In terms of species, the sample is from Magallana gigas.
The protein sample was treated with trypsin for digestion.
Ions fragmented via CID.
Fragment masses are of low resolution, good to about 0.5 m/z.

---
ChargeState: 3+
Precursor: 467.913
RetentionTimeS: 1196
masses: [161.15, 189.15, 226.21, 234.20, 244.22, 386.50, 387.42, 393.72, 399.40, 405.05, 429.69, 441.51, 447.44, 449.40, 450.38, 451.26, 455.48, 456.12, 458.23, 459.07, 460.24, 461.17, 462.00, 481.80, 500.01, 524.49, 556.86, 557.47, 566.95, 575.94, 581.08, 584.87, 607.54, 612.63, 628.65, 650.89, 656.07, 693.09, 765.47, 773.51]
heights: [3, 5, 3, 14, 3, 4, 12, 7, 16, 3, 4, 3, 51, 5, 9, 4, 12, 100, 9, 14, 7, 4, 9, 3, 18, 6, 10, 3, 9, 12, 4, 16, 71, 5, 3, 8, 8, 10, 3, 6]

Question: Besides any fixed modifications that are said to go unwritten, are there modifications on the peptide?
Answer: No, there is none to report.

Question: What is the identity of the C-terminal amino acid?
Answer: The residue is lysine (K).

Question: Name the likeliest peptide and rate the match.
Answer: TSTNPKPDVIDSK - 0.99

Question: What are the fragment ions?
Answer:
  234.20 y2 +SK
  773.51 y7
  387.42 y7^2+
  500.01 y9^2+ +PK
  556.86 y10^2+ +N
  607.54 y11^2+ +T
  650.89 y12^2+ +S
  189.15 b2 +TS
  584.87 b11^2+
  575.94 b11-H2O^2+
  161.15 a2

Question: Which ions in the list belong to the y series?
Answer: y2, y7, y9, y10, y11 and y12.

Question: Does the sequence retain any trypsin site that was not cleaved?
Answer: No missed cleavages.